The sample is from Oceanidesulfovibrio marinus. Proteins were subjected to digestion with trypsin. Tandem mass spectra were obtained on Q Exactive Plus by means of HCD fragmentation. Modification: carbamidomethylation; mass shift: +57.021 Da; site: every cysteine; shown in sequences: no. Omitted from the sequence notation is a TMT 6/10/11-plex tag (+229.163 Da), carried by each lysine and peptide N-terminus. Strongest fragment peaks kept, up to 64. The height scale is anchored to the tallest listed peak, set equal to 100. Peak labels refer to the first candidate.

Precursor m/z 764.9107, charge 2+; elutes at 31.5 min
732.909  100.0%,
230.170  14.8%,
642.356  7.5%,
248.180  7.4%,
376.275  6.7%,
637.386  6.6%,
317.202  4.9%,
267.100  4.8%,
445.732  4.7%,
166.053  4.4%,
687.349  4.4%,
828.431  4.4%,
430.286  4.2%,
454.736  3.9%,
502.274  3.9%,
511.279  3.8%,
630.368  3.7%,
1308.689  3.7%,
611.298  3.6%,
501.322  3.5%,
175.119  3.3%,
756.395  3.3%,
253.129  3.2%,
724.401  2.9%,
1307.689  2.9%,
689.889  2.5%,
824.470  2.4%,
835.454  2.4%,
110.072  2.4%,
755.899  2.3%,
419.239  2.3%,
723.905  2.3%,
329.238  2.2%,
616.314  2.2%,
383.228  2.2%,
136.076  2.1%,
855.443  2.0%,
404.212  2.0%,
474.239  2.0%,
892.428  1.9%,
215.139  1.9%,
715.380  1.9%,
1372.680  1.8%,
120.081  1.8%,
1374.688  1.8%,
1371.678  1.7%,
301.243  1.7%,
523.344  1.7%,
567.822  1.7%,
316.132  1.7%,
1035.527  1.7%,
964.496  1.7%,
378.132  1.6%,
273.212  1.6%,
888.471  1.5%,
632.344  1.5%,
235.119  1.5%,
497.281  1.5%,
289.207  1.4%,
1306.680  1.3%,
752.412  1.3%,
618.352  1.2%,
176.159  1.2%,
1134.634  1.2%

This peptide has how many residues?
Residues: 9.

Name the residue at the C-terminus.
It is lysine (K).

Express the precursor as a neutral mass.
1527.807 Da, the result of (m/z minus 1.00728) times 2.

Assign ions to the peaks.
376.275 (y1), 523.344 (y2), 637.386 (y3), 752.412 (y4), 317.202 (b1), 430.286 (b2), 501.322 (b3), 630.368 (b4), 892.428 (b6), 835.454 (y5-CH4SO), 964.496 (y6-CH4SO), 1035.527 (y7-CH4SO), 828.431 (b6-CH4SO), 289.207 (a1), 732.909 (p-CH4SO 2+), 755.899 (p-H2O 2+), 756.395 (p-NH3 2+), 120.081 (Imm-F), 230.170 (tag ion)

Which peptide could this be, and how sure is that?
SLAEM[Oxidation]DNFK - firm, 99%

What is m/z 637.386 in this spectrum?
m/z 637.386 corresponds to y3, i.e. the last 3 residues (NFK), charge 1+.

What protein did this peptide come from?
Protein GrpE (grpE, A0A6P1ZE22), residues 64 to 72.

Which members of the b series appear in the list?
b1, b2, b3, b4 and b6.